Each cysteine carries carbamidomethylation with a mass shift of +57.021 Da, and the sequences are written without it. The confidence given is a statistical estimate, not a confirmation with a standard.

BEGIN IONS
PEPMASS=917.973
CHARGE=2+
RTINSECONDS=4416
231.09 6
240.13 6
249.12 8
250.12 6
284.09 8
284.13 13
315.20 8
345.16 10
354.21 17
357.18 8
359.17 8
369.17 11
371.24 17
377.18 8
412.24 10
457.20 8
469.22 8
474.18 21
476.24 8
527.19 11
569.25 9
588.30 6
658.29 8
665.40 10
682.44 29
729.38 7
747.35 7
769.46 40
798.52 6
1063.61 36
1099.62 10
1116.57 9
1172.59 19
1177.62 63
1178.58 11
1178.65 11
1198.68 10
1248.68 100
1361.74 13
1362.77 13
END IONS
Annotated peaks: 284.13 [b3-H2O] | 354.21 [y3-NH3] | 371.24 [y3] | 474.18 [b5] | 569.25 [b6-H2O] | 658.29 [b7] | 665.40 [y6-NH3] | 682.44 [y6] | 769.46 [y7] | 1063.61 [y9] | 1177.62 [y10] | 1248.68 [y11] | 1361.74 [y12]
First choice: ATEGDIANFFSPLTPVR, high
PTMs: none
Chemical formula: C83H127N21O26
Calculated monoisotopic mass: 1833.9261 Da
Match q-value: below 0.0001
Observed mass: 1833.931 Da
Order not fixed by the main ion series: A1-D5, P12-T14, P15-R17

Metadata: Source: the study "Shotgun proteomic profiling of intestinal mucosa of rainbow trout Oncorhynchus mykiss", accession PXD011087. The sample was obtained from Oncorhynchus mykiss. The sample: material: posterior intestinal mucosa; treatment: Yersinia ruckeri biotype 2 (A7959-11) bath exposure; time: 3 days post exposure; extract: FASP tryptic digest. Digestion protease: trypsin. Instrument | TripleTOF 5600.